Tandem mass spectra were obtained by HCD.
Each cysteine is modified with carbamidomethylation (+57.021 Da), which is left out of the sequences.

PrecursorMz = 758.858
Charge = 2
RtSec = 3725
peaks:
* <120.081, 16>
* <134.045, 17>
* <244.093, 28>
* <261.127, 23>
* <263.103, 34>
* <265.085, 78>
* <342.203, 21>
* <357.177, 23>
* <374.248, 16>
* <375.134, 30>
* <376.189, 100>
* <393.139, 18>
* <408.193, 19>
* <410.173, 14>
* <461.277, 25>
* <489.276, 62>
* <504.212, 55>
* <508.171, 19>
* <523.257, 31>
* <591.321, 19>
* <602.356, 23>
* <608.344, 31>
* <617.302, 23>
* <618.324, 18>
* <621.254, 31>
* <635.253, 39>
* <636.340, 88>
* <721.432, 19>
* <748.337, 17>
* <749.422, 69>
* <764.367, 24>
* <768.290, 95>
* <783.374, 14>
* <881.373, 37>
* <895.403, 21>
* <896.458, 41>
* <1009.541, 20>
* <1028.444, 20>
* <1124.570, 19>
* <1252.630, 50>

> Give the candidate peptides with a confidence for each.
FDLLFIM(+15.99)LDQMD
Confidence in the match: very strong, 99%
Could also be: nothing close

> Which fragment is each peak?
F immonium 120.081, y1 134.045, internal DQ 244.093, internal IM(+15.99) 261.127, b2 263.103, y2 265.085, internal DLL 342.203, internal LDQ 357.177, y3-H2O 375.134, b3 376.189, internal FIM(+15.99) 408.193, a4 461.277, b4 489.276, internal M(+15.99)LDQ 504.212, y4 508.171, a5 608.344, b5-H2O 618.324, y5 621.254, b5 636.340, a6 721.432, b6 749.422, y6 768.290, y7 881.373, b7 896.458, b8 1009.541, y8 1028.444, b9 1124.570, b10 1252.630

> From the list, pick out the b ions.
b2, b3, b4, b5, b6, b7, b8, b9 and b10.

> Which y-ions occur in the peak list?
y1, y2, y4, y5, y6, y7 and y8.

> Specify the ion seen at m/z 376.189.
You are looking at b3 at m/z 376.189, which corresponds to the first 3 residues (FDL), charge 1+.